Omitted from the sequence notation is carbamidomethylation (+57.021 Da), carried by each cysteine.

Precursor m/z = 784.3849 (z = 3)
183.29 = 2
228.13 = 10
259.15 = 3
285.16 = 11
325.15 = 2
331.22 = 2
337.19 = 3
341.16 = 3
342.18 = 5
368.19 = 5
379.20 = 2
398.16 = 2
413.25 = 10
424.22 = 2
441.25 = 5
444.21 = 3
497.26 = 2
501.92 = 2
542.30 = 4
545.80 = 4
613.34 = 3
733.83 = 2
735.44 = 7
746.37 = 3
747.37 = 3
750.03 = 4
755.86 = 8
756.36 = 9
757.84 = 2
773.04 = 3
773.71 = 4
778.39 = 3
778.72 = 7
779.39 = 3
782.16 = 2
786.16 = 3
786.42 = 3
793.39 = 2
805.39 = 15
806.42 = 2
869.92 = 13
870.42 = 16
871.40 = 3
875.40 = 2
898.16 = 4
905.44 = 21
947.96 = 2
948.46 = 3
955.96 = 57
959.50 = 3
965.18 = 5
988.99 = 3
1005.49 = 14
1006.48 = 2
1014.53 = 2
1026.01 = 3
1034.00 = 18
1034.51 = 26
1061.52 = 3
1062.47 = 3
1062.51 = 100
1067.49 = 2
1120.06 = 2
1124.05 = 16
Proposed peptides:
1. NLGGVTAEVMCEILAFEADRR (prob. 0.99)
Molecular formula: C99H163N29O33S2 | Error: -3.4 ppm | Intensity explained: 76% | Bonds covered: 12 of 20 | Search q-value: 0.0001 | Source protein: V-type proton ATPase subunit (EDS130_LOCUS30161, A0A815CUE5) | Protein positions: 197-217
Fragment assignments:
y2	331.22
y4++	259.15
y6	793.39
y9++	545.80
y12++	755.86
y13++	805.39
y14++	869.92
y15++	905.44
y16++	955.96
y17++	1005.49
y18++	1034.00
y19++	1062.51
b2	228.13
b3	285.16
b4	342.18
b5	441.25
b6	542.30
b7	613.34
y8-H2O	959.50
b4-NH3	325.15
b5-NH3	424.22
a5	413.25
prec-H2O+++	778.39
prec-NH3+++	778.72
y12++ 13C	756.36
y14++ 13C	870.42
y18++ 13C	1034.51

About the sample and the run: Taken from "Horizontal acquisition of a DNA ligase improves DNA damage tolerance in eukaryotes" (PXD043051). In terms of species, the sample is from Adineta vaga. The peptides result from digestion with trypsin. What were the spectra measured on? timsTOF Pro.